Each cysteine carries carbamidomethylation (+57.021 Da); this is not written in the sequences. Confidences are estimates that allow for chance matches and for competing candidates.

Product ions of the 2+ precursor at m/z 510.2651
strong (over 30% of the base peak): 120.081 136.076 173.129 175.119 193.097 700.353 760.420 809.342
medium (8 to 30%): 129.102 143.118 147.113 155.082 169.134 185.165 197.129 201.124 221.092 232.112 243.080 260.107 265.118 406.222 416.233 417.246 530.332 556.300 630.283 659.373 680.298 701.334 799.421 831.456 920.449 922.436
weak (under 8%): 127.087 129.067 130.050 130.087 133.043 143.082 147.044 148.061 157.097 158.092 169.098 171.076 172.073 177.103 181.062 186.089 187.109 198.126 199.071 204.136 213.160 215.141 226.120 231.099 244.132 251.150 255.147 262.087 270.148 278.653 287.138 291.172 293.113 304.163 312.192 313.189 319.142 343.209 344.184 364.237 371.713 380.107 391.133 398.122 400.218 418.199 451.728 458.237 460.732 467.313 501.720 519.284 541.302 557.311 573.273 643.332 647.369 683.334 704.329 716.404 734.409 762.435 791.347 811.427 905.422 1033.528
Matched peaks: {"y1 +R": 175.119, "y2 +E": 304.163, "y3 +I": 417.246, "y4 +L": 530.332, "y5 +E": 659.373, "y6 +T": 760.420, "y7 +C": 920.449, "y7^2+": 460.732, "b2 +VC": 260.107, "y1-NH3": 158.092, "y2-NH3": 287.138, "y3-NH3": 400.218, "y6-H2O^2+": 371.713, "y7-H2O^2+": 451.728, "a2": 232.112, "int TEL": 344.184, "imm. C(cam)": 133.043}
Best match: VCTELIER
Posterior probability: 99%
Mods: only the fixed ones; Monoisotopic mass: 1018.5117 Da; Explained intensity: 23%; Bonds covered: 7 of 7; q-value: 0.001; Order not shown by the fragments: none

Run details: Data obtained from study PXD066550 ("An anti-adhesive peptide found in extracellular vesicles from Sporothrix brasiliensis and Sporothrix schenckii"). In terms of species, the sample is from Sporothrix sp. Digestion: trypsin. Measured on Orbitrap Exploris 480 (HCD).